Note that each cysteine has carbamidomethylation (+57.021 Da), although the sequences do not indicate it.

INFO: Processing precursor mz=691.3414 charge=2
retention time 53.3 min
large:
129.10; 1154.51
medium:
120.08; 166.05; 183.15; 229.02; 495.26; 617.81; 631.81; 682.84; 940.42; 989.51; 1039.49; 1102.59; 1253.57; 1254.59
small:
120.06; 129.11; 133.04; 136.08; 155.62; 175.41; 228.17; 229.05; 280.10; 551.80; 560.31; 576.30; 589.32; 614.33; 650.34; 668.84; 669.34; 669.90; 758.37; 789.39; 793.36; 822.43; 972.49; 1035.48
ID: KVDVFREDLCT [0.99]
Modified residues: only the fixed ones | Calculated monoisotopic mass: 1380.6708 Da | Backbone bonds with an ion: 8 of 10 | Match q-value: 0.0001 | Measured neutral mass: 1380.668 Da | Residues the ladder does not order: R6-D8
Peaks accounted for:
  1154.51 y9
  1253.57 y10
  1039.49 y8
  989.51 b8
  631.81 b10^2
  940.42 y7
  120.08 immonium F
  682.84 precursor-NH3^2
  495.26 b8^2
  1102.59 b9
  280.10 y2
  793.36 y6
  228.17 b2
  133.04 immonium C(cam)
  129.11 immonium R
  589.32 b5
  551.80 b9^2
  972.49 b8-NH3
  120.06 y1

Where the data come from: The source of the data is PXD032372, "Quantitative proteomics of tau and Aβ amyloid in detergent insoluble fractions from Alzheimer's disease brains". The sample comes from Homo sapiens. The sample: material: frontal cortex; clinical group: Alzheimer's disease. Digestion of the proteins employed Lys-N. Mass spectrometer: Orbitrap Eclipse. Fragmentation method: HCD.